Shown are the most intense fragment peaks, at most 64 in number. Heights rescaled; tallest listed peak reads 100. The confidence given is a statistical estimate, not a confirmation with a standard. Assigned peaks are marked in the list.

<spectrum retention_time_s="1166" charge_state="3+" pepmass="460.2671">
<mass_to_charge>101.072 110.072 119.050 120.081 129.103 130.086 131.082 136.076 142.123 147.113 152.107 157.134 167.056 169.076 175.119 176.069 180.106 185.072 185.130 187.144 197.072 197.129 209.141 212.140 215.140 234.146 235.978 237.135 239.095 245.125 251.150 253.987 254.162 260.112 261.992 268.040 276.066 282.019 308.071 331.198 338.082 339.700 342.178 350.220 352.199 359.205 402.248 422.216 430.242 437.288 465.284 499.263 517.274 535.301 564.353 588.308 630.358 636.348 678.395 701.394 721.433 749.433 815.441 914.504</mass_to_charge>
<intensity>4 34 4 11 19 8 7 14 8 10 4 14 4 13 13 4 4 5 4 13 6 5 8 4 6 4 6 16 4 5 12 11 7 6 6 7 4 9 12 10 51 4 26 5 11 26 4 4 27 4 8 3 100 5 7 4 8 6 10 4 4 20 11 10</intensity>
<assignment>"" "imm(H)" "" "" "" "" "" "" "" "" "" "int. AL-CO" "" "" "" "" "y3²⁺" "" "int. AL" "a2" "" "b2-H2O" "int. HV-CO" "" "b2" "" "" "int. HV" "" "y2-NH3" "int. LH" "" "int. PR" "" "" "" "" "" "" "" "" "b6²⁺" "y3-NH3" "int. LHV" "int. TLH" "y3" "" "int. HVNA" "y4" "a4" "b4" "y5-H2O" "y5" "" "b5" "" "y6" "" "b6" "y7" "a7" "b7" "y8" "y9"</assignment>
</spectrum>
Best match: LTLHVNALSAPRS
Estimated confidence: very high, 99%
Mods: none | Formula: C60H103N19O18 | Error: +4.8 ppm | Taxon: Nitrospira moscoviensis | Observed mass: 1377.779 Da

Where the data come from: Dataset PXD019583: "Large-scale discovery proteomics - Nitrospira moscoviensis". The biological material was derived from Nitrospira moscoviensis. The protease used was trypsin. For these measurements the instrument was Q Exactive.